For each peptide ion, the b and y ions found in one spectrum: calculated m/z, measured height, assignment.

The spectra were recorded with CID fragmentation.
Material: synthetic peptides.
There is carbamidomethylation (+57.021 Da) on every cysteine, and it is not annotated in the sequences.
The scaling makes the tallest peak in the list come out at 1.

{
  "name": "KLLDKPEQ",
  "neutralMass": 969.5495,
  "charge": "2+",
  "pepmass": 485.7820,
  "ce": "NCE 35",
  "x": [147.076,242.186,276.119,355.270,373.172,412.747,421.735,470.297,501.267,598.392,616.294,729.378,824.488,842.462],
  "rel_int": [0.060,0.090,0.010,0.100,0.230,0.040,0.070,0.320,0.230,0.150,0.270,1.000,0.220,0.800],
  "annotation": ["y1","b2","y2","b3","y3","b7++","y7++","b4","y4","b5","y5","y6","b7","y7"]
}

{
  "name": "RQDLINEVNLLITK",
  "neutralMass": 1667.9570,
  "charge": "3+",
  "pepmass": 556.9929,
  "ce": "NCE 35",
  "x": [248.160,257.143,285.167,313.685,351.231,361.245,370.706,400.766,435.227,465.287,474.329,484.762,513.278,522.308,541.783,578.850,587.413,598.325,626.362,635.392,654.867,692.906,701.456,711.409,740.405,761.933,800.524,869.448,929.567,968.516,1043.609],
  "rel_int": [0.160,0.020,0.020,0.100,0.050,0.360,0.090,0.170,0.620,0.090,0.290,0.670,0.480,0.420,0.220,0.030,0.140,0.360,0.520,0.090,0.810,0.010,1.000,0.540,0.120,0.280,0.320,0.280,0.110,0.030,0.110],
  "annotation": ["y2","b4++","b2","b5++","y6++","y3","b6++","y7++","b7++","y8++","y4","b8++","b4","y9++","b9++","y10++","y5","b10++","b5","y11++","b11++","y12++","y6","b12++","b6","b13++","y7","b7","y8","b8","y9"]
}

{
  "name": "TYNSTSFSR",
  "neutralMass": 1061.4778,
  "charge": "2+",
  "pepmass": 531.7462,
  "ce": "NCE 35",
  "x": [262.151,265.118,379.161,399.691,409.219,466.193,481.222,496.251,567.241,597.299,684.331,798.374,801.341],
  "rel_int": [0.030,0.260,0.050,0.020,0.070,0.060,0.030,0.140,0.020,0.130,0.210,1.000,0.010],
  "annotation": ["y2","b2","b3","y7++","y3","b4","y8++","y4","b5","y5","y6","y7","b7"]
}

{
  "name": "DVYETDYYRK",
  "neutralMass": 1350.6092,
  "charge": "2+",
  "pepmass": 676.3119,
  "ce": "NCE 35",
  "x": [215.103,303.214,378.166,423.211,466.277,487.733,507.209,569.264,608.256,618.798,629.341,723.283,744.367,845.415,886.346,974.458,1049.410,1137.521,1205.511],
  "rel_int": [0.070,0.050,0.100,0.070,0.120,0.090,0.090,1.000,0.050,0.540,0.680,0.080,0.330,0.760,0.030,0.470,0.010,0.350,0.100],
  "annotation": ["b2","y2","b3","y6++","y3","y7++","b4","y8++","b5","y9++","y4","b6","y5","y6","b7","y7","b8","y8","b9"]
}